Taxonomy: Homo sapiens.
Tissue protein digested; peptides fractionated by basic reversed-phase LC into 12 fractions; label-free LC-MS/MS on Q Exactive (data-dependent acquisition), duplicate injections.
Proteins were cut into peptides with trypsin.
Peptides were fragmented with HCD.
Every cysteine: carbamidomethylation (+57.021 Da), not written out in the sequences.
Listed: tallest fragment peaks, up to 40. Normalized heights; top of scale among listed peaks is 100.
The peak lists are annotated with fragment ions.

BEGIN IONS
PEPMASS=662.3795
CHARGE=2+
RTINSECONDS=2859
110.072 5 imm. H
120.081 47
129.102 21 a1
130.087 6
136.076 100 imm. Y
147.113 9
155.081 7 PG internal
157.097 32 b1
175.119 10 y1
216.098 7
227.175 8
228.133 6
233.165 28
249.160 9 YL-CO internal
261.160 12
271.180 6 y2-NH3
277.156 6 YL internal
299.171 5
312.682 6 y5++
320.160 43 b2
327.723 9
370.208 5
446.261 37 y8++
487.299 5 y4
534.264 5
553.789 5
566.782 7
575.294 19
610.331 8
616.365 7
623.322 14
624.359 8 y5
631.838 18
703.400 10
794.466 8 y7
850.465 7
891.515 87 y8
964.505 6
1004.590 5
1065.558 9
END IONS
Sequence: [Carbamyl]-LYLPGLHQALR (confidence 99%)
Elemental formula: C61H98N18O15
Monoisotopic mass: 1322.7459 Da
Share of listed intensity explained: 60%
Protein: Apolipoprotein B receptor (APOBR, Q0VD83)
Protein's organism: Homo sapiens
Measured neutral mass: 1322.744 Da
Order not shown by the fragments: G5-L6, Q8-L10